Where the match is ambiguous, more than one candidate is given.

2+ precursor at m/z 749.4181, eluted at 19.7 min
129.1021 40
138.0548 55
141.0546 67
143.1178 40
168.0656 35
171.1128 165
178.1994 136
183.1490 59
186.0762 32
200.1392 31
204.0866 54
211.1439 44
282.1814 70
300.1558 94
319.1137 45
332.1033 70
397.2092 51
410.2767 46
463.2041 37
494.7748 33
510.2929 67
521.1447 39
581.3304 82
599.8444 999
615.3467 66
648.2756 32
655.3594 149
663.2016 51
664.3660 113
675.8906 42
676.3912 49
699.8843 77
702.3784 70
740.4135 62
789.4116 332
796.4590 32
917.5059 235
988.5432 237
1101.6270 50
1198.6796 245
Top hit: VAEPIAKSSPRTIE (0.99)
Modified residues: none
Chemical formula: C65H112N18O22
Theoretical neutral mass: 1496.8199 Da
Explained intensity: 84%
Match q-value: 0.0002
Precursor neutral mass: 1496.822 Da
Residues the ladder does not order: P10-I13
Ions assigned: 599.8444 (y11(2+)), 789.4116 (y7), 1198.6796 (y11), 988.5432 (y9), 917.5059 (y8), 171.1128 (b2), 655.3594 (y12-H2O(2+)), 664.3660 (y12(2+)), 300.1558 (b3), 581.3304 (b6), 699.8843 (y13(2+)), 702.3784 (y6), 282.1814 (internal PIA), 510.2929 (b5), 615.3467 (y5), 740.4135 (precursor-H2O(2+)), 183.1490 (internal PI-CO), 397.2092 (b4), 1101.6270 (y10), 676.3912 (b13(2+) M+1), 410.2767 (internal PIAK), 211.1439 (internal PI), 675.8906 (b13(2+)), 143.1178 (a2), 494.7748 (y9(2+)), 796.4590 (b8), 200.1392 (internal AK)

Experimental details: Species of origin: Physcomitrium patens. Sample details: material: gametophore; extract: endogenous peptides. No protease digestion was performed before the peptides were measured. Instrument: Q Exactive HF, HCD.